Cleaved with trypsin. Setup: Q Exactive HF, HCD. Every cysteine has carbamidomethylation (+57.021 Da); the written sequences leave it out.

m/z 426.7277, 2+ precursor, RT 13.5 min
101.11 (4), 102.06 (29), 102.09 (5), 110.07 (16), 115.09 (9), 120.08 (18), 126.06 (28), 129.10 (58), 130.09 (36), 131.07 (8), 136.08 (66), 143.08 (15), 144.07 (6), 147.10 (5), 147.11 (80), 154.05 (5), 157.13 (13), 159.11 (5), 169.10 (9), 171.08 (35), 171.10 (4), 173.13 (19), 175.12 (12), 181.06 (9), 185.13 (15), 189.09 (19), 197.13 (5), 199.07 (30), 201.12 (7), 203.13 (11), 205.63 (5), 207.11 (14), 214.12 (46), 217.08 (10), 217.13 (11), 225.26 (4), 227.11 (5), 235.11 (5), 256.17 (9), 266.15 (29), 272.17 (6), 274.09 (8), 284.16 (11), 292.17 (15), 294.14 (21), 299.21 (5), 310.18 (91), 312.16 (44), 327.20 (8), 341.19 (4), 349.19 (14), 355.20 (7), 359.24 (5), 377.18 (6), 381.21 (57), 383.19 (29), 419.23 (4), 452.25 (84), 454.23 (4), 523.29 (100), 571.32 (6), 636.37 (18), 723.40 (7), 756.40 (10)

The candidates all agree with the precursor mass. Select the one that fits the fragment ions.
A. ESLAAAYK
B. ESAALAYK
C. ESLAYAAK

The answer is A.

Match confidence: high, 99%
Assignments: y1 (147.11), y2 (310.18), y3 (381.21), y4 (452.25), y5 (523.29), y6 (636.37), y7 (723.40), b2 (217.08), y1-H2O (129.10), y1-NH3 (130.09), y2-H2O (292.17), b2-H2O (199.07), b3-H2O (312.16), b4-H2O (383.19), b5-H2O (454.23), a1 (102.06), a2 (189.09), internal AA-CO (115.09), internal AA (143.08), internal LA-CO (157.13), internal SL-CO (173.13), internal LA (185.13), internal SL (201.12), internal AY-CO (207.11), internal AAA (214.12), internal AY (235.11), internal LAA (256.17), internal LAAA (327.20), internal AAAY (377.18), imm. K (101.11), imm. Y (136.08)